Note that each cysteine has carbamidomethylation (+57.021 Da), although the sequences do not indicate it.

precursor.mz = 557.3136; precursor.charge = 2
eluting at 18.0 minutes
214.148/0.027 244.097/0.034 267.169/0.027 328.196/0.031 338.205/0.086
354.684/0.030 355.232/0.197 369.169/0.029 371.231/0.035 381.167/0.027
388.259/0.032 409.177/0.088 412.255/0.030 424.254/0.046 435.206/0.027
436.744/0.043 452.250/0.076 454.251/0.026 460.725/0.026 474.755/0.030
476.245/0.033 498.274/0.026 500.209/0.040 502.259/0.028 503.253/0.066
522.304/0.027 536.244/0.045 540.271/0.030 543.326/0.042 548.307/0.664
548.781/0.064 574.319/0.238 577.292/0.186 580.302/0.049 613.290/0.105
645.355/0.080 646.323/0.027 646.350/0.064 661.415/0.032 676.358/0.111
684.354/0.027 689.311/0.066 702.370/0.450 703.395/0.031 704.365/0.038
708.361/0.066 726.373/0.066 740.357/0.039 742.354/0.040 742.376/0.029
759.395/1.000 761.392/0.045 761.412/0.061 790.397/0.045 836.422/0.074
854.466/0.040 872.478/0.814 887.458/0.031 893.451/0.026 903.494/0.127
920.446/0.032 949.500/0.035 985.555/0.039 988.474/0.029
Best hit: QLLGGAGEQLK
Confidence in the match: 99%
Modifications: none; Precursor mass error: -5.7 ppm; Explained intensity: 68%; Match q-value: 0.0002; Cleavage: one end was not made by the enzyme; Order not shown by the fragments: G7-E8, Q9-K11
What each peak is:
mz,ion
388.26,y3
574.32,y5
645.36,y6
702.37,y7
759.40,y8
872.48,y9
436.74,y9²⁺
985.56,y10
355.23,b3
412.26,b4
726.37,b8
371.23,y3-NH3
684.35,y7-H2O
742.38,y8-NH3
854.47,y9-H2O
338.21,b3-NH3
452.25,b5-NH3
522.30,b6-H2O
580.30,b7-NH3
708.36,b8-H2O
836.42,b9-H2O
949.50,b10-H2O
548.31,parent-H2O²⁺

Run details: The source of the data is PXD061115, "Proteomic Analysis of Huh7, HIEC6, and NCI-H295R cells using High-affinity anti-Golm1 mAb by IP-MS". Organism: Homo sapiens. The sample: strain: NCI-H295R; treatment: control IgG pull-down; extract: immunoprecipitation. Protease for the digest: trypsin. Spectra were acquired on Bruker Daltonics timsTOF series.